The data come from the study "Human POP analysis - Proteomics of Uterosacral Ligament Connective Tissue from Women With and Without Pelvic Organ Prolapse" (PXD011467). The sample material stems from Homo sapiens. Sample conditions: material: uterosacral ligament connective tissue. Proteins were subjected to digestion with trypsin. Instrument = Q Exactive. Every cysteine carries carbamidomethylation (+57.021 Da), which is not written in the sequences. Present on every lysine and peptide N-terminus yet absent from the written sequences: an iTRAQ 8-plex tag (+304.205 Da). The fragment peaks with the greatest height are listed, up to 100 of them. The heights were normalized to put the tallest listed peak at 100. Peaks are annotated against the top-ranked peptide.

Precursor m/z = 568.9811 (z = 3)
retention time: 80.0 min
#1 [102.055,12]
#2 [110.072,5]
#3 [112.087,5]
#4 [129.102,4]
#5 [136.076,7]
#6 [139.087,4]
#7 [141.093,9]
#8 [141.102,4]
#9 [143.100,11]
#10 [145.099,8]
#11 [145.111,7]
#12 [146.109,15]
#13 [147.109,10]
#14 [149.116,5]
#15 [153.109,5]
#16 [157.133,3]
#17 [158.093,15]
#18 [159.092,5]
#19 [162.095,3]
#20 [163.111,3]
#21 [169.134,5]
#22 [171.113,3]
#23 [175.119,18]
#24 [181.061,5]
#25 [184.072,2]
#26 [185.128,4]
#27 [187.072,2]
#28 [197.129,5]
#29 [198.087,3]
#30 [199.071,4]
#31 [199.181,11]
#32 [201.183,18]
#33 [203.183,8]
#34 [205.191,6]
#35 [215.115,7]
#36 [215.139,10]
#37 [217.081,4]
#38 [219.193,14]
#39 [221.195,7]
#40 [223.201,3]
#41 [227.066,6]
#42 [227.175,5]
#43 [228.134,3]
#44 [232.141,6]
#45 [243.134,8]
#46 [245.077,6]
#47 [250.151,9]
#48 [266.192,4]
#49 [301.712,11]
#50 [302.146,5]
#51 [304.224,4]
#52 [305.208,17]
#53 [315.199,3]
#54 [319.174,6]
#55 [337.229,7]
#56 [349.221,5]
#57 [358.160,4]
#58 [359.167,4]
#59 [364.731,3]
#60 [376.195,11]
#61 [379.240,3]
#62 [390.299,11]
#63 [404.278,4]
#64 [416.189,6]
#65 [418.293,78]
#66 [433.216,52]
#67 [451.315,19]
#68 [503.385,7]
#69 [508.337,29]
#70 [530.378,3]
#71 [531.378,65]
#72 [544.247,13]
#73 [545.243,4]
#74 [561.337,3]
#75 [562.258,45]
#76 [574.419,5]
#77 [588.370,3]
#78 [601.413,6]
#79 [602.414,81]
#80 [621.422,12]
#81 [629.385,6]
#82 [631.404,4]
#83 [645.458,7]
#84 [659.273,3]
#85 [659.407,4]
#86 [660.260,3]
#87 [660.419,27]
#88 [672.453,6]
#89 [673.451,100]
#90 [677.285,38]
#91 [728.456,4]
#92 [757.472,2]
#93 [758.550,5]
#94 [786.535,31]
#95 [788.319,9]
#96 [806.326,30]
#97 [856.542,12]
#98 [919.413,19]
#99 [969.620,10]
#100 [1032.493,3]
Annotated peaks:
175.119,y1
232.141,y2
319.174,y3
376.195,y4
433.216,y5
562.258,y6
677.285,y7
806.326,y8
919.413,y9
1032.493,y10
418.293,b1
531.378,b2
602.414,b3
673.451,b4
786.535,b5
158.093,y1-NH3
215.115,y2-NH3
302.146,y3-NH3
359.167,y4-NH3
416.189,y5-NH3
544.247,y6-H2O
659.273,y7-H2O
660.260,y7-NH3
788.319,y8-H2O
390.299,a1
503.385,a2
574.419,a3
645.458,a4
157.133,int. LA-CO
185.128,int. LA
187.072,int. EG
199.181,int. LL-CO
215.139,int. LE-CO
217.081,int. ED-CO
227.066,int. ED-H2O
227.175,int. LL
243.134,int. LE
245.077,int. ED
358.160,int. LED
102.055,immonium E
112.087,immonium R-NH3
Best match: LLAALLEDEGGSGR (prob. 0.99)
Elemental formula: C66[13C]7H125N20[15N]O25; Calculated mass: 1703.9361 Da; Error: -8.6 ppm; Explained intensity: 64%; From protein: Talin-1 (TLN1, Q9Y490)